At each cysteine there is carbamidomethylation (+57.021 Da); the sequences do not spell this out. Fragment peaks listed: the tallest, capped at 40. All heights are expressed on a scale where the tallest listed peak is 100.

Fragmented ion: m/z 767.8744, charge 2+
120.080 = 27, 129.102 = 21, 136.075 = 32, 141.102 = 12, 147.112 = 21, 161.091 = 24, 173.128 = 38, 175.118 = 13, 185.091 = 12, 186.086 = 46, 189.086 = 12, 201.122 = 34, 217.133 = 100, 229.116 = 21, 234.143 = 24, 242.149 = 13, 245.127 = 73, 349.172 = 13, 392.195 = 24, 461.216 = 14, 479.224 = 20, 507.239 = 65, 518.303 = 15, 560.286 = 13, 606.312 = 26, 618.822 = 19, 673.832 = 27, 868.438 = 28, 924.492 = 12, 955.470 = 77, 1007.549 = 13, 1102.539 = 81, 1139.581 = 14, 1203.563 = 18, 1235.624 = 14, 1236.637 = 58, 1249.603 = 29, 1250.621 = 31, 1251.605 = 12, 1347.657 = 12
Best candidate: TSPFFSVYVSADSK
Assignment confidence: near certain
Also possible: n/a
Calculated mass: 1533.7351 Da | Share of listed intensity explained: 64% | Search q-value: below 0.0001 | Measured neutral mass: 1533.734 Da | Residues the ladder does not order: T1-S2, V7-Y8, S10-A11
Fragment matches:
120.080 = 27 = Imm-F, 129.102 = 21 = y1-H2O, 136.075 = 32 = Imm-Y, 141.102 = 12 = ?, 147.112 = 21 = y1, 161.091 = 24 = a2, 173.128 = 38 = ?, 175.118 = 13 = ?, 185.091 = 12 = SP internal, 186.086 = 46 = ?, 189.086 = 12 = b2, 201.122 = 34 = ?, 217.133 = 100 = PF-CO internal, 229.116 = 21 = ?, 234.143 = 24 = y2, 242.149 = 13 = ?, 245.127 = 73 = PF internal, 349.172 = 13 = y3, 392.195 = 24 = PFF internal, 461.216 = 14 = ?, 479.224 = 20 = SPFF internal, 507.239 = 65 = y5, 518.303 = 15 = ?, 560.286 = 13 = ?, 606.312 = 26 = y6, 618.822 = 19 = ?, 673.832 = 27 = y12 2+, 868.438 = 28 = y8, 924.492 = 12 = ?, 955.470 = 77 = y9, 1007.549 = 13 = ?, 1102.539 = 81 = y10, 1139.581 = 14 = ?, 1203.563 = 18 = ?, 1235.624 = 14 = ?, 1236.637 = 58 = ?, 1249.603 = 29 = y11, 1250.621 = 31 = ?, 1251.605 = 12 = ?, 1347.657 = 12 = ?

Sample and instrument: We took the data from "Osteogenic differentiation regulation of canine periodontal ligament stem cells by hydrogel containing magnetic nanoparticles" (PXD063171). organism=Canis lupus lupus. The sample: material: periodontal ligament stem cells. Peptides were generated by digestion with trypsin. Tandem mass spectra were obtained on Q Exactive.